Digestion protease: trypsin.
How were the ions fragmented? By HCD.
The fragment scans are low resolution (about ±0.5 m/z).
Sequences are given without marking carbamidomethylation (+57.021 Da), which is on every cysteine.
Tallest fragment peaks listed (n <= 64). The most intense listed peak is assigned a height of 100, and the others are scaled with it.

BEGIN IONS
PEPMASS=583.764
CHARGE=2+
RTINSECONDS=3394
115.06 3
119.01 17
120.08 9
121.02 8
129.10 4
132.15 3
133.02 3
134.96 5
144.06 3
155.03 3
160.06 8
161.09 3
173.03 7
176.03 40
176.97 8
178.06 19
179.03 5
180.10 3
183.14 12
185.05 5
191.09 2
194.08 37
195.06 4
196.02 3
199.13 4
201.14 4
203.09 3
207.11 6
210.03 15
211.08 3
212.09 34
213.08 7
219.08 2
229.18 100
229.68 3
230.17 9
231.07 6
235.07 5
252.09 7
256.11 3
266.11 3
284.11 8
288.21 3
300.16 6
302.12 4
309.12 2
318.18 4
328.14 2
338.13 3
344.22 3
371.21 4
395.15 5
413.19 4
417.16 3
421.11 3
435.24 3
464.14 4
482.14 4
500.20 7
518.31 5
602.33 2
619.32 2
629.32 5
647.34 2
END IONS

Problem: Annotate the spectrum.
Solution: y1 +I (132.15), y2 +P (229.18), y3 +D (344.22), b2 +EA (201.14), b3 +T (302.12), b5 +ES (518.31), b2-H2O (183.14), b3-H2O (284.11), b5-H2O (500.20), b6-H2O (647.34), a2 (173.03)

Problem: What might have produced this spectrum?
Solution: EATESFASDPI
Conf.: 98%